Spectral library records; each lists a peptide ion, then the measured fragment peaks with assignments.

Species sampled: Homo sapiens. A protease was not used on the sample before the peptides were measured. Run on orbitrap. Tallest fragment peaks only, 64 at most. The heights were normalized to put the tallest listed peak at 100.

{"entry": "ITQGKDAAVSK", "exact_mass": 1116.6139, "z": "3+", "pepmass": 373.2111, "mzs": [84.0452, 84.0816, 86.0972, 87.0448, 91.0581, 92.0584, 110.0719, 118.1232, 119.0820, 129.1026, 130.0865, 142.0864, 142.1232, 147.1131, 157.0839, 185.1151, 187.1080, 187.1444, 188.0744, 195.0769, 195.1024, 201.1352, 211.0942, 216.1347, 230.1138, 234.1451, 269.9791, 270.9751, 285.0100, 287.0069, 301.0587, 303.0208, 305.0175, 341.0372, 341.0790, 345.1773, 350.8814, 355.0719, 355.1142, 357.0680, 368.8851, 375.0784, 404.2509, 429.2717, 443.2464, 475.2889, 476.2484, 536.9509, 538.0284, 542.2950, 590.3157, 606.0566, 674.0801, 692.0931, 733.4202, 747.3934, 775.4321, 886.4660, 1004.5376], "intensities": [2, 5, 22, 4, 23, 3, 1, 1, 3, 6, 2, 1, 2, 3, 3, 9, 2, 2, 2, 1, 2, 1, 2, 1, 2, 5, 1, 4, 12, 47, 2, 2, 5, 2, 1, 1, 1, 5, 14, 100, 1, 6, 1, 2, 3, 2, 2, 2, 2, 1, 4, 2, 4, 2, 3, 4, 11, 8, 12], "ion": ["Q-NH3 immonium", "K-NH3 immonium", "L/I immonium", "", "", "", "", "", "", "y1-H2O", "y1-NH3", "", "", "y1", "", "", "", "a2", "", "", "", "", "", "y2-H2O", "", "y2", "", "", "", "", "", "", "", "", "", "", "", "", "", "", "", "", "y4", "", "y9-H2O^2", "y5", "", "", "", "", "y6", "", "", "", "", "", "y8", "y9-NH3", "y10"]}
Confidence: 0.99

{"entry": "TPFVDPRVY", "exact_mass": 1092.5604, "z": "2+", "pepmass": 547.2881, "mzs": [84.0452, 84.0815, 86.0971, 89.0603, 101.0715, 102.0555, 104.0533, 110.0716, 120.0811, 129.1026, 133.0318, 133.0862, 136.0760, 150.0581, 166.0863, 171.1129, 173.1286, 177.1120, 182.0813, 199.1076, 203.1027, 217.1339, 219.1491, 221.0954, 231.0983, 243.1339, 245.1286, 254.1617, 259.0929, 288.1186, 293.1134, 346.1766, 459.2244, 469.1250, 486.1512, 487.1328, 534.3035, 560.2733, 649.3306, 693.3721, 709.3653, 748.3961, 836.4380, 856.4235, 895.4653, 992.5182, 1083.2645, 1184.7183, 1525.7998], "intensities": [3, 4, 25, 5, 1, 3, 4, 1, 21, 7, 2, 6, 5, 8, 4, 13, 1, 1, 6, 8, 1, 8, 6, 1, 3, 2, 7, 2, 2, 2, 3, 4, 9, 7, 18, 13, 100, 6, 3, 2, 1, 5, 2, 1, 17, 13, 1, 2, 4], "ion": ["", "", "", "", "", "", "", "", "F immonium", "", "", "", "Y immonium", "", "", "a2", "", "", "y1", "b2", "", "int(PF-CO)", "", "", "", "", "int(PF)", "int(PR)", "", "", "", "b3", "int(PFVD)", "", "", "", "y4", "b5", "y5", "", "", "y6", "", "", "y7", "y8", "", "", ""]}
Confidence: 0.99